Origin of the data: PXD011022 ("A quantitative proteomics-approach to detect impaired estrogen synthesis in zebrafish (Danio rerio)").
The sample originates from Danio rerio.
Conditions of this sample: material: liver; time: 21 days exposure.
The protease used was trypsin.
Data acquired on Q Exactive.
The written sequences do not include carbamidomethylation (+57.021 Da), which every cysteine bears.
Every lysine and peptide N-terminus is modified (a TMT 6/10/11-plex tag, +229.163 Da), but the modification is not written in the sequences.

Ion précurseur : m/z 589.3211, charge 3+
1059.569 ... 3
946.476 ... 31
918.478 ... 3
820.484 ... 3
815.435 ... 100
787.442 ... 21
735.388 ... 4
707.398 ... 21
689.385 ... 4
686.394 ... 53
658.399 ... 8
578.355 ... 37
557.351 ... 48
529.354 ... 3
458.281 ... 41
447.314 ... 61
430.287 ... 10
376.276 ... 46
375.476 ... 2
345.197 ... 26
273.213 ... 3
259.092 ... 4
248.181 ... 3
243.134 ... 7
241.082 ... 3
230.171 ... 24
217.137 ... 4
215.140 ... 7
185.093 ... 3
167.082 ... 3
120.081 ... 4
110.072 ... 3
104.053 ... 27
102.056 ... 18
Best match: DLVEEMLEMAK
ID confidence: 0.90
Modified residues: only the fixed ones; Molecular formula: C71[13C]8H134N14[15N]2O24S2; Bond coverage: 10 of 10; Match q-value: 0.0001; Organism: Danio rerio; Stretches of unproven order: none
Peak assignments:
ion	m/z
b5+	815.435
y2+	447.314
b4+	686.394
b3+	557.351
y1+	376.276
b2+	458.281
y3+	578.355
b6+	946.476
imm M	104.053
b1+	345.197
whole tag	230.171
a5+	787.442
y4+	707.398
imm E	102.056
a2+	430.287
a4+	658.399
int LE	243.134
int LE-CO	215.140
int EE	259.092
y4-H2O+	689.385
a3+	529.354
a6+	918.478
b7+	1059.569
int EE-H2O	241.082
y5+	820.484